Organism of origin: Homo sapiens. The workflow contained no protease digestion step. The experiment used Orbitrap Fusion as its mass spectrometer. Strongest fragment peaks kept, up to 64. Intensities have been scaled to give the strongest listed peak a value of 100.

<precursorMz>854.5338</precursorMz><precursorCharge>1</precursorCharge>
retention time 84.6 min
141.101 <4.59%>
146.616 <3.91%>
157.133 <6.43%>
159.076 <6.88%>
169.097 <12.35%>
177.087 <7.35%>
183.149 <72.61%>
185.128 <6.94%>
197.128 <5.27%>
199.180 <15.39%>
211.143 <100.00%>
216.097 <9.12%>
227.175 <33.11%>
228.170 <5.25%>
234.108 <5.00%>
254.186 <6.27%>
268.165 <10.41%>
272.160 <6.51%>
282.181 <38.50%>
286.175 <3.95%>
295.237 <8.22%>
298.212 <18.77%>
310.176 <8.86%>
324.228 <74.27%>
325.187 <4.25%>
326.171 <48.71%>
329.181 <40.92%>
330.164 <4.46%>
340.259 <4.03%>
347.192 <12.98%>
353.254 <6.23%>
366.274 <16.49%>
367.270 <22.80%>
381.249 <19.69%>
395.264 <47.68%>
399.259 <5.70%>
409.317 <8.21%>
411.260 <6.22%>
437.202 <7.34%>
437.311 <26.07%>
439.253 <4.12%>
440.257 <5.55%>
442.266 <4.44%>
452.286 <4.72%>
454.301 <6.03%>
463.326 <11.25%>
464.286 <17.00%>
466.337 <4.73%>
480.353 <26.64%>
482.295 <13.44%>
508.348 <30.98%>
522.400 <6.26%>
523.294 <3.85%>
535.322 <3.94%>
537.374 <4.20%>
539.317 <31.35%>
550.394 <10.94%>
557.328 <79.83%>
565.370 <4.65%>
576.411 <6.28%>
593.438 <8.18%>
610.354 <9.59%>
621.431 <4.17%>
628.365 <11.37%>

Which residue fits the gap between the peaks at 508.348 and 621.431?
The peaks are 113.083 apart, matching leucine or isoleucine (L/I) with residue mass 113.084.

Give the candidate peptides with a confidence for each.
LLAPLLGTG 90% / ILPAILQS 5%
The evidence is split between these peptides.

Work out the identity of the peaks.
{"557.328": "y6", "324.228": "int PLL", "395.264": "b4", "329.181": "y4-H2O", "282.181": "int LAP", "227.175": "b2", "539.317": "y6-H2O", "508.348": "b5", "480.353": "a5", "367.270": "a4", "381.249": "int PLLG", "298.212": "b3", "199.180": "a2", "482.295": "int PLLGT", "347.192": "y4", "628.365": "y7", "610.354": "y7-H2O", "216.097": "y3-H2O", "593.438": "a6", "177.087": "y2", "159.076": "y2-H2O", "272.160": "int LGT", "234.108": "y3", "442.266": "y5-H2O", "621.431": "b6"}

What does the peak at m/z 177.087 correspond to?
m/z 177.087 is assigned as y2, that is, the last 2 residues (TG), charge 1+.

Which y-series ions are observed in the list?
y2, y3, y4, y6 and y7.